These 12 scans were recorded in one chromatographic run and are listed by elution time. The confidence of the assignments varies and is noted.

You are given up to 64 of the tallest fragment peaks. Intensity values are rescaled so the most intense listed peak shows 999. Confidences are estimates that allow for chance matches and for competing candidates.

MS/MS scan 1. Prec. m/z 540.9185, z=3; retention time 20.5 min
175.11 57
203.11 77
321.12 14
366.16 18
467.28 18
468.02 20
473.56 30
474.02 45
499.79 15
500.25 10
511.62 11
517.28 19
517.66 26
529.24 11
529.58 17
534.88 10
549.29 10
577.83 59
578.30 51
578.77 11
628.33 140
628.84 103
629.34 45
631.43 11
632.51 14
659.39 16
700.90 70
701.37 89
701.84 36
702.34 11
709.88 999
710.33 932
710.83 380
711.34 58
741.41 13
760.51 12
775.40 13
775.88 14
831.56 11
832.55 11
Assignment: AMYTGVHINNTEDR (prob. 99%)
Annotated peaks: b2 = 203.11 | y10++ = 577.83 | y11++ = 628.33 | y12-H2O++ = 700.90 | y12++ = 709.88

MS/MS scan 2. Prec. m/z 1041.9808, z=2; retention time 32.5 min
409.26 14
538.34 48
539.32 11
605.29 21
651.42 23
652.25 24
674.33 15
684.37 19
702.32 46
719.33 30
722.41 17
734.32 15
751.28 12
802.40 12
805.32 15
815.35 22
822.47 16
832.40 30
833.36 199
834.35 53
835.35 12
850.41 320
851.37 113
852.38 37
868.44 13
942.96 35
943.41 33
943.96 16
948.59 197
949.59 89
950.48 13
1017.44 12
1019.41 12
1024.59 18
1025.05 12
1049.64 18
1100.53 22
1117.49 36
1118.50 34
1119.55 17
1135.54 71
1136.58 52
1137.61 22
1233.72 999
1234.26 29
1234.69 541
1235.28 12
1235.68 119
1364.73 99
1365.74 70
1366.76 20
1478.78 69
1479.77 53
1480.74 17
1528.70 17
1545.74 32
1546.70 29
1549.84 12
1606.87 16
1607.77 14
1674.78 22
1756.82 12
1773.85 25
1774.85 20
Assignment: VVC[+45.9877]EGANMPSTPEAIEVYK (prob. 90%)
Annotated peaks: y3 = 409.26 | y4 = 538.34 | y4 M+1 = 539.32 | b6 = 605.29 | y5 = 651.42 | b7-NH3 = 702.32 | b7 = 719.33 | b8-H2O = 832.40 | b8-NH3 = 833.36 | b8-NH3 M+1 = 834.35 | b8 = 850.41 | y17++ = 942.96 | y8 = 948.59 | y8 M+1 = 949.59 | b11-H2O = 1117.49 | b11 = 1135.54 | y11 = 1233.72 | y12 = 1364.73 | y12 M+1 = 1365.74 | y13 = 1478.78 | y13 M+1 = 1479.77 | b15 = 1545.74 | b15 M+1 = 1546.70 | b16 = 1674.78 | b17 = 1773.85 | b17 M+1 = 1774.85

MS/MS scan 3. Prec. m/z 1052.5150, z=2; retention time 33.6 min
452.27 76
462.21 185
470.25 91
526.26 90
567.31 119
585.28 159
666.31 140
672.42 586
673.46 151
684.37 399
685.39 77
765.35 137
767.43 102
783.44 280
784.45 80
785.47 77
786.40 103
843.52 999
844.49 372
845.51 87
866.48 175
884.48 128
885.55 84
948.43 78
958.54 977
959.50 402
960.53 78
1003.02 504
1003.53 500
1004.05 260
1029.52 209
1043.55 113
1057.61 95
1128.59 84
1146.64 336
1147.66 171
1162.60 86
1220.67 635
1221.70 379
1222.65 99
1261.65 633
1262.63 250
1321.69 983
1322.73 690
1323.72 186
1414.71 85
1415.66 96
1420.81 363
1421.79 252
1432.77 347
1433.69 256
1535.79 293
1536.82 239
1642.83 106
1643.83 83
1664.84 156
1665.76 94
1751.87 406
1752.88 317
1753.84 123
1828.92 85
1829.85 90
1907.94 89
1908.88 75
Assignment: VPGVSEDVTYVDGNPLWEK (prob. 99%)
Annotated peaks: y3 = 462.21 | b7-H2O = 666.31 | y5 = 672.42 | y5 M+1 = 673.46 | b7 = 684.37 | b7 M+1 = 685.39 | b8-H2O = 765.35 | b8 = 783.44 | b8 M+1 = 784.45 | y6 = 786.40 | y7 = 843.52 | y7 M+1 = 844.49 | b9-H2O = 866.48 | b9 = 884.48 | b9 M+1 = 885.55 | y8 = 958.54 | y8 M+1 = 959.50 | y18++ = 1003.02 | b10-H2O = 1029.52 | parent-H2O++ = 1043.55 | y9 = 1057.61 | b11-H2O = 1128.59 | b11 = 1146.64 | b11 M+1 = 1147.66 | y10 = 1220.67 | y10 M+1 = 1221.70 | b12 = 1261.65 | b12 M+1 = 1262.63 | y11 = 1321.69 | y11 M+1 = 1322.73 | b14-H2O = 1414.71 | b14-NH3 = 1415.66 | y12 = 1420.81 | y12 M+1 = 1421.79 | b14 = 1432.77 | b14 M+1 = 1433.69 | y13 = 1535.79 | y13 M+1 = 1536.82 | b16 = 1642.83 | b16 M+1 = 1643.83 | y14 = 1664.84 | y14 M+1 = 1665.76 | y15 = 1751.87 | y15 M+1 = 1752.88 | b17 = 1828.92 | b17 M+1 = 1829.85 | y17 = 1907.94 | y17 M+1 = 1908.88

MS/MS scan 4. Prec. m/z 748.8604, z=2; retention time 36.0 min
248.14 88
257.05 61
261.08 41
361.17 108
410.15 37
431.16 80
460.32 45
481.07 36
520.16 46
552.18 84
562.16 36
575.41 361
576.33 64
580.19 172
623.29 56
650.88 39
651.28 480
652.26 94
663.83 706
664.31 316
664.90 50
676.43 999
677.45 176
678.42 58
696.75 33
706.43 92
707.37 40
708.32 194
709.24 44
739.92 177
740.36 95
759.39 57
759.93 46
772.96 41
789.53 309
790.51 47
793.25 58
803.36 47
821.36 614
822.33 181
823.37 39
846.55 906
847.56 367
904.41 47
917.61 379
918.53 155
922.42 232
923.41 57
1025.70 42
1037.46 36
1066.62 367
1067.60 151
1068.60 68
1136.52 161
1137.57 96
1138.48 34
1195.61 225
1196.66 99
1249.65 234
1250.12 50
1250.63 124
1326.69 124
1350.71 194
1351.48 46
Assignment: AVMEC[+45.9877]AGITDVLTK (prob. 90%)
Annotated peaks: y2 = 248.14 | y3 = 361.17 | b4 = 431.16 | y4 = 460.32 | a5 = 552.18 | b5-H2O = 562.16 | y5 = 575.41 | y5 M+1 = 576.33 | b5 = 580.19 | a6 = 623.29 | b6 = 651.28 | b6 M+1 = 652.26 | y12++ = 663.83 | y6 = 676.43 | y6 M+1 = 677.45 | b7 = 708.32 | b7 M+1 = 709.24 | parent-H2O++ = 739.92 | y7 = 789.53 | y7 M+1 = 790.51 | b8-H2O = 803.36 | b8 = 821.36 | b8 M+1 = 822.33 | y8 = 846.55 | y8 M+1 = 847.56 | b9-H2O = 904.41 | y9 = 917.61 | y9 M+1 = 918.53 | b9 = 922.42 | b9 M+1 = 923.41 | b10 = 1037.46 | y10 = 1066.62 | y10 M+1 = 1067.60 | b11 = 1136.52 | b11 M+1 = 1137.57 | y11 = 1195.61 | y11 M+1 = 1196.66 | b12 = 1249.65 | y12 = 1326.69 | b13 = 1350.71

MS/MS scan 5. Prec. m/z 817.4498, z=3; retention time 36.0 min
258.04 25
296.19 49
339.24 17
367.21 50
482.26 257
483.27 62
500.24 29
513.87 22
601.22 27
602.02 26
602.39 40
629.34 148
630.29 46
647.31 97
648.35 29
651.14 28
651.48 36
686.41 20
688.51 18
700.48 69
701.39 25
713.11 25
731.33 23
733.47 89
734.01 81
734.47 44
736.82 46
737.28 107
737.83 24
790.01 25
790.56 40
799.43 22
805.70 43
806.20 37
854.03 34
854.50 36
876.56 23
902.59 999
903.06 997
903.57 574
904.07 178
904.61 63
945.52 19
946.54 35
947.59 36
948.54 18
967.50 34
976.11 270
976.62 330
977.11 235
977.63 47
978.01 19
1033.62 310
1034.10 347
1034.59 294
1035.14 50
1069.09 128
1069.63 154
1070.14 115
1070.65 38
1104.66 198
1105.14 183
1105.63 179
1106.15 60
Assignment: ELAADFPQLPQTLINVPNVDKK (prob. 99%)
Annotated peaks: b3-H2O = 296.19 | b4-H2O = 367.21 | b5-H2O = 482.26 | b5-H2O M+1 = 483.27 | b5 = 500.24 | y9++ = 513.87 | b6-H2O = 629.34 | b6-H2O M+1 = 630.29 | b6 = 647.31 | b6 M+1 = 648.35 | y6 = 700.48 | y6 M+1 = 701.39 | y13++ = 733.47 | y14++ = 790.01 | y7 = 799.43 | y15++ = 854.03 | y16++ = 902.59 | y17++ = 976.11 | y18++ = 1033.62 | y19++ = 1069.09 | y20++ = 1104.66

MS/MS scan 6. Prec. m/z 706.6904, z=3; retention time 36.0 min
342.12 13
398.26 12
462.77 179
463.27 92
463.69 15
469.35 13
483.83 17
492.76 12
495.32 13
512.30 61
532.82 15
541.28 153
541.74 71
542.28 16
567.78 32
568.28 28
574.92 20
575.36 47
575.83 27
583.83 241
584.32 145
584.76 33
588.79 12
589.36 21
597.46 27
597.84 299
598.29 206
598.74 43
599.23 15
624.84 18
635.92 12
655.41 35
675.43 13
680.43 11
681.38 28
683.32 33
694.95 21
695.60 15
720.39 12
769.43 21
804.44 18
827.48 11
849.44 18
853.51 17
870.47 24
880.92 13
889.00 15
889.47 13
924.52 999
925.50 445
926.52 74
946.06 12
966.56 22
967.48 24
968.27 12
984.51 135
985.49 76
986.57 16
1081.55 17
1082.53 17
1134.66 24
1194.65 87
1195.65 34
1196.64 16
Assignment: NNLGIDAATNPIPTFQEFR (prob. 90%)
Annotated peaks: y7++ = 462.77 | b5 = 512.30 | b11++ = 541.28 | y9++ = 567.78 | b12++ = 597.84 | b7-NH3 = 681.38 | b8 = 769.43 | b9 = 870.47 | y7 = 924.52 | y7 M+1 = 925.50 | b10-H2O = 966.56 | b10-NH3 = 967.48 | b10 = 984.51 | b10 M+1 = 985.49 | y9 = 1134.66 | b12 = 1194.65 | b12 M+1 = 1195.65

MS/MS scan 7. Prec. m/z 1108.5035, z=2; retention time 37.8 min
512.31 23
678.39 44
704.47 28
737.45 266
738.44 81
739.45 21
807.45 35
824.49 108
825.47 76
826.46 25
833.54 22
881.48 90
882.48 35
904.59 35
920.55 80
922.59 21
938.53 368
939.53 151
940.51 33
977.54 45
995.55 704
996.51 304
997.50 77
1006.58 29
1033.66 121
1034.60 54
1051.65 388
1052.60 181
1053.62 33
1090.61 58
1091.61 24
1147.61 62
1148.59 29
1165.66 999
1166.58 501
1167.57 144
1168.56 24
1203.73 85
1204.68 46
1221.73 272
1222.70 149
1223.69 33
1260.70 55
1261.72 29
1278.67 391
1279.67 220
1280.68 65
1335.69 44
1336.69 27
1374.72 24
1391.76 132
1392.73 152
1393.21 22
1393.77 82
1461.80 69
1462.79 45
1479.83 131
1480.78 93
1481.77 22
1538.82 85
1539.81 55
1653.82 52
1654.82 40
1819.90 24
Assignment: FAESGADFLIGLGGGSPQDTC[+45.9877]K (prob. 90%)
Annotated peaks: y4 = 512.31 | b7 = 678.39 | y6 = 737.45 | y6 M+1 = 738.44 | y7 = 824.49 | b8 = 825.47 | b8 M+1 = 826.46 | y8 = 881.48 | y8 M+1 = 882.48 | b9-H2O = 920.55 | b9 or y9 = 938.53 | y10-H2O = 977.54 | y10 = 995.55 | y10 M+1 = 996.51 | b10-H2O = 1033.66 | b10 = 1051.65 | b10 M+1 = 1052.60 | y12-H2O = 1147.61 | y12 = 1165.66 | y12 M+1 = 1166.58 | b12-H2O = 1203.73 | b12-H2O M+1 = 1204.68 | b12 = 1221.73 | b12 M+1 = 1222.70 | y13 = 1278.67 | y13 M+1 = 1279.67 | b14 = 1335.69 | b14 M+1 = 1336.69 | y14 = 1391.76 | b15 = 1392.73 | b16-H2O = 1461.80 | b16-H2O M+1 = 1462.79 | b16 = 1479.83 | b16 M+1 = 1480.78 | y15 = 1538.82 | y15 M+1 = 1539.81 | y16 = 1653.82 | y16 M+1 = 1654.82 | b19 = 1819.90

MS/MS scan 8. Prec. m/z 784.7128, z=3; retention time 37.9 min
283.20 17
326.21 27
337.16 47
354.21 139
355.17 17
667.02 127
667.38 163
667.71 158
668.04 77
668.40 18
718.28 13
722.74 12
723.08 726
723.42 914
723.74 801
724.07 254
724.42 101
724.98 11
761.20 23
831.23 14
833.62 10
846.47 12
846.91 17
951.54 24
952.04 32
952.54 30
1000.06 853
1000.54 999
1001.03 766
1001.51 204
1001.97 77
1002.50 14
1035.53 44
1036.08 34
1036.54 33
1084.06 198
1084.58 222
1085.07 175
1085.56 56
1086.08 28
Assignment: ANPAPPLGPALGSHGVNIMDFC[+45.9877]K (prob. 90%)
Annotated peaks: a4 = 326.21 | b4-NH3 = 337.16 | b4 = 354.21 | b4 M+1 = 355.17 | y19+++ = 667.38 | y21+++ = 723.42 | y18++ = 951.54 | y19++ = 1000.06 | y20++ = 1035.53 | y21++ = 1084.06

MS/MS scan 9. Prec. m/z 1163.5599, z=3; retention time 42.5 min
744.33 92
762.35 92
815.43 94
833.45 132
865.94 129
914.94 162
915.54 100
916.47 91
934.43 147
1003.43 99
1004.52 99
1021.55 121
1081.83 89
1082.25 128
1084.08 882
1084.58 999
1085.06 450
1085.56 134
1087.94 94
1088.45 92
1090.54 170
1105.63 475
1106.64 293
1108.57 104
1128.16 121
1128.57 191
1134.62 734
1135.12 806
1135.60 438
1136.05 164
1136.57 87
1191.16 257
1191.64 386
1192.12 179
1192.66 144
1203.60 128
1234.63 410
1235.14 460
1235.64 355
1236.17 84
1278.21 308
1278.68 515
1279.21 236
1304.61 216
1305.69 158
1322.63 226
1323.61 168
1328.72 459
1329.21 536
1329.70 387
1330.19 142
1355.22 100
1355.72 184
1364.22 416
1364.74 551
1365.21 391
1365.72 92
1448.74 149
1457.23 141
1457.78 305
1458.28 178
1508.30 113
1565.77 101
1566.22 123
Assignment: DIMDTWATSSLTPQIVTHWAEPDEASQALFK (prob. 90%)
Annotated peaks: b6-H2O = 744.33 | b6 = 762.35 | b7 = 833.45 | y16++ = 914.94 | b8 = 934.43 | b9-H2O = 1003.43 | b9 = 1021.55 | y19++ = 1084.08 | b10-H2O = 1090.54 | y10 = 1105.63 | y10 M+1 = 1106.64 | b10 = 1108.57 | b20++ = 1128.16 | y20++ = 1134.62 | y21++ = 1191.16 | b11-H2O = 1203.60 | y11 = 1234.63 | y23++ = 1278.21 | b12-H2O = 1304.61 | b12 = 1322.63 | b12 M+1 = 1323.61 | y24++ = 1328.72 | y25++ = 1364.22 | y26++ = 1457.23

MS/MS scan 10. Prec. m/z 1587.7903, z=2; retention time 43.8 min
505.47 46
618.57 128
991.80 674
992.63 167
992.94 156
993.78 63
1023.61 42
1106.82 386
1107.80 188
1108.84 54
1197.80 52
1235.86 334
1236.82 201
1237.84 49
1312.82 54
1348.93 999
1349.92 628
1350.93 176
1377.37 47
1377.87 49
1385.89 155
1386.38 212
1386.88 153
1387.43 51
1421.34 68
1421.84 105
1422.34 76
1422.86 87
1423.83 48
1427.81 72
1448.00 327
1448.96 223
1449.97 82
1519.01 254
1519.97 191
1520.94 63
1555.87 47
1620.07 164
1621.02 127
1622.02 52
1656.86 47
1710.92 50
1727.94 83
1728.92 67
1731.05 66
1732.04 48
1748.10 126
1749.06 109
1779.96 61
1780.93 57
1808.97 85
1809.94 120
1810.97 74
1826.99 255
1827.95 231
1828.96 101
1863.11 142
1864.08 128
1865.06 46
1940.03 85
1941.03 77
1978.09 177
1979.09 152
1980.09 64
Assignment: GYIAPYFVTNADDQTAVLEDPYILLTSGK (prob. 99%)
Annotated peaks: y5 = 505.47 | y6 = 618.57 | y9 = 991.80 | y9 M+1 = 992.63 | y10 = 1106.82 | y10 M+1 = 1107.80 | b11 = 1197.80 | y11 = 1235.86 | y11 M+1 = 1236.82 | b12 = 1312.82 | y12 = 1348.93 | y12 M+1 = 1349.92 | y25++ = 1385.89 | y26++ = 1421.34 | b13 = 1427.81 | y13 = 1448.00 | y13 M+1 = 1448.96 | y14 = 1519.01 | y14 M+1 = 1519.97 | b14 = 1555.87 | y15 = 1620.07 | y15 M+1 = 1621.02 | b15 = 1656.86 | b16-NH3 = 1710.92 | b16 = 1727.94 | b16 M+1 = 1728.92 | y16-NH3 = 1731.05 | y16-NH3 M+1 = 1732.04 | y16 = 1748.10 | y16 M+1 = 1749.06 | b17-H2O = 1808.97 | b17-NH3 = 1809.94 | b17-NH3 M+1 = 1810.97 | b17 = 1826.99 | b17 M+1 = 1827.95 | y17 = 1863.11 | y17 M+1 = 1864.08 | b18 = 1940.03 | b18 M+1 = 1941.03 | y18 = 1978.09 | y18 M+1 = 1979.09

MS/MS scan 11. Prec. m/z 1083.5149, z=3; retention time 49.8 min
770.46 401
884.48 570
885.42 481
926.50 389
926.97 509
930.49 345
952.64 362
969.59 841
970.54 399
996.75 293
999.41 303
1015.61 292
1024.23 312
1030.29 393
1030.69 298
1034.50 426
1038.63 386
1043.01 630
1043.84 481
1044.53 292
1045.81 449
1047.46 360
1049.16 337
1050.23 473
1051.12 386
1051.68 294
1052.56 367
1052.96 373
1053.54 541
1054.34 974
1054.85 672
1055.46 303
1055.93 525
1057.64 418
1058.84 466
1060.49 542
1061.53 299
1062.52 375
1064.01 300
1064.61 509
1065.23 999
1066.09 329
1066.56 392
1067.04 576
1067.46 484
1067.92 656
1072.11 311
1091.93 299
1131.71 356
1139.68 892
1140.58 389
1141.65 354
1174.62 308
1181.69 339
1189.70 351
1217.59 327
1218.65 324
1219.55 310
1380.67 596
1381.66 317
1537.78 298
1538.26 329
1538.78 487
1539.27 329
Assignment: LAEDVAEQLGIDVLETTAYDFANGEM[Oxidation]YVR (prob. 60%)
Annotated peaks: y6 = 770.46 | y7 = 884.48 | b9 = 969.59 | b9 M+1 = 970.54 | b11 = 1139.68 | y10 = 1217.59 | y11 = 1380.67 | y11 M+1 = 1381.66 | b28++ = 1537.78

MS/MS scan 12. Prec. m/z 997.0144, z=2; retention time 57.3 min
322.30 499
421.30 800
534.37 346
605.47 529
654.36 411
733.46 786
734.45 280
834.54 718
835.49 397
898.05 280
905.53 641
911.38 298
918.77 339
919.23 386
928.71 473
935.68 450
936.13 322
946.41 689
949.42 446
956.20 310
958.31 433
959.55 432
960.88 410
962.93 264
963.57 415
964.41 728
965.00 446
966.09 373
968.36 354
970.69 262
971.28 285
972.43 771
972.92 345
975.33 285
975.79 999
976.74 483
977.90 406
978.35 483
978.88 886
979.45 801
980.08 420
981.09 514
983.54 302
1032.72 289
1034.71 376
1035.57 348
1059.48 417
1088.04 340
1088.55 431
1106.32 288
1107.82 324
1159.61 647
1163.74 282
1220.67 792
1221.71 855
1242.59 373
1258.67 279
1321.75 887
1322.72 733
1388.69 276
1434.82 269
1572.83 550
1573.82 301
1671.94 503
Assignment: AEAVTSLTGEEATGAAIVFR (prob. 99%)
Annotated peaks: y2 = 322.30 | y3 = 421.30 | y4 = 534.37 | y5 = 605.47 | b7-H2O = 654.36 | y7 = 733.46 | y7 M+1 = 734.45 | y8 = 834.54 | y8 M+1 = 835.49 | y9 = 905.53 | y10 = 1034.71 | b11 = 1088.55 | b12 = 1159.61 | y11 = 1163.74 | y12 = 1220.67 | y13 = 1321.75 | y13 M+1 = 1322.72 | b15 = 1388.69 | y14 = 1434.82 | b17 = 1572.83 | b17 M+1 = 1573.82 | b18 = 1671.94

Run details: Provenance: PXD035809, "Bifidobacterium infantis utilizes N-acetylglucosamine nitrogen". The study's record names Bifidobacterium longum subsp. infantis and Bifidobacterium longum subsp. infantis ATCC 15697 = JCM 1222 = DSM 20088. Mid-exponential cell pellets, PBS-washed, lysed in SDS and sonicated; S-Trap reduction, alkylation and trypsin digestion; ZipTip C18 cleanup; Easy-nLC 1000 nanoLC on Orbitrap Fusion, label-free, PEAKS search with 15N as a variable modification. The enzyme used for digestion was trypsin. Mass spectrometer: Orbitrap Fusion. The fragment scans are low resolution (about ±0.5 m/z).